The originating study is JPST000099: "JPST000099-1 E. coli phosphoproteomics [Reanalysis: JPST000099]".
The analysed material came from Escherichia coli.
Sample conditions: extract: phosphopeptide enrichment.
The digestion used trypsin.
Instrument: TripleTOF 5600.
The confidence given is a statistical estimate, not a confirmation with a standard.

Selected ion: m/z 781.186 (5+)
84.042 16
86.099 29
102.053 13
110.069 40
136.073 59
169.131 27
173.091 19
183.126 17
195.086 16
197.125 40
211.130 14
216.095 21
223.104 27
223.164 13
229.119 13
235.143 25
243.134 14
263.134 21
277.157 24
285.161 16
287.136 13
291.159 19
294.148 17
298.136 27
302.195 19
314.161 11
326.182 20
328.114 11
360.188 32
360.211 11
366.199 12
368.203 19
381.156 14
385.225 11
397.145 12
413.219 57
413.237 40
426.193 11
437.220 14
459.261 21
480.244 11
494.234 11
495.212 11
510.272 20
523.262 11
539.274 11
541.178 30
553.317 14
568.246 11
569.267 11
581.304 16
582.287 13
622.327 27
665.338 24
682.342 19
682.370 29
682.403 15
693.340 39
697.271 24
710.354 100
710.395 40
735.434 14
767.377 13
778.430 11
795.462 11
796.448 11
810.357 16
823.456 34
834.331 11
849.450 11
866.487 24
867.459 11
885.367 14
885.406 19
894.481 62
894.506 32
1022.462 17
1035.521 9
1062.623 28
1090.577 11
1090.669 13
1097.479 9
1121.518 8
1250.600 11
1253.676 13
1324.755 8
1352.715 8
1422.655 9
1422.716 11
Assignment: RAGQPAELAPVYVYLASQESSYVTAEVHGVC(+57.02)GGEHLG
Match probability: 90%
Other candidates: none
Mods: carbamidomethylation on C31 | Matched intensity: 40% | Backbone bonds with an ion: 14 of 36 | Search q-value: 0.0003 | Protein's organism: Escherichia coli | Precursor neutral mass: 3900.894 Da | Stretches of unproven order: R1-Q4, P10-Y12, Y14-V23, T24-E26, G29-C31, G32-E34, H35-G37
Marked peaks: {"Imm-L/I": 86.10, "Imm-H": 110.07, "Imm-Y": 136.07, "int. ASQ": 287.14, "b6^2": 291.16, "y3": 326.18, "b4": 413.22, "y4-18": 437.22, "int. PVYV": 459.26, "y5-18": 494.23, "b5": 510.27, "a6": 553.32, "y6": 569.27, "b6": 581.30, "int. PVYVY": 622.33, "b7-17": 693.34, "b7": 710.35, "y8-18": 810.36, "b8": 823.46, "a9": 866.49, "y9": 885.41, "b9": 894.48, "y10": 1022.46, "y11": 1121.52, "b12": 1253.68, "b13": 1352.72, "y14": 1422.66}